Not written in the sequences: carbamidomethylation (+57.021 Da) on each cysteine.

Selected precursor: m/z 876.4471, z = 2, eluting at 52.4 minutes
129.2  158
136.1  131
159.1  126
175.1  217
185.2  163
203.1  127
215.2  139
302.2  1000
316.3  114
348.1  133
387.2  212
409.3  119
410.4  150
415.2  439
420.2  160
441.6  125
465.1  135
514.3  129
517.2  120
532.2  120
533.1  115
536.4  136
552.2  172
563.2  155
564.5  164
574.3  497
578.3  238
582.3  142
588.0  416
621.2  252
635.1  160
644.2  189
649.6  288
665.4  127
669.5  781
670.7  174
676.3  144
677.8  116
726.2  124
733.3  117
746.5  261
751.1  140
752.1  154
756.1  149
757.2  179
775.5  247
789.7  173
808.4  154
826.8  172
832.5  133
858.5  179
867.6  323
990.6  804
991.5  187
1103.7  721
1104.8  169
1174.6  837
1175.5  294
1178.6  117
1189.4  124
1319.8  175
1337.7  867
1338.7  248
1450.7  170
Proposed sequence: SDVIYAIDEGDKTGIR
Certainty: 99%
Calculated mass: 1750.8737 Da | Species: Methylorubrum extorquens
Peak identities: [(302.2, "b3"), (1337.7, "y12"), (1174.6, "y11"), (990.6, "y9"), (669.5, "y12++"), (1103.7, "y10"), (574.3, "y5"), (415.2, "b4"), (588.0, "y11++"), (867.6, "prec-H2O++"), (1175.5, "y11 isotope"), (649.6, "b6"), (746.5, "y7"), (1338.7, "y12 isotope"), (775.5, "y14++"), (578.3, "b5"), (175.1, "y1 or a2"), (387.2, "a4"), (991.5, "y9 isotope"), (858.5, "y8-NH3"), (1319.8, "y12-H2O"), (552.2, "y10++"), (1450.7, "y13"), (1104.8, "y10 isotope"), (185.2, "b2-H2O"), (136.1, "Imm-Y"), (203.1, "b2"), (726.2, "y13++"), (1178.6, "b11")]

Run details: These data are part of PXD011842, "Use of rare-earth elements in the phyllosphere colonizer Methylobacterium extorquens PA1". Source species: Methylorubrum extorquens PA1. The sample: strain: PA1; material: bacterial cells; setting: in planta (Arabidopsis thaliana phyllosphere). The peptides result from digestion with trypsin. Peptides were fragmented with HCD and the spectra were recorded on Orbitrap Fusion. Fragment masses are of low resolution, good to about 0.5 m/z.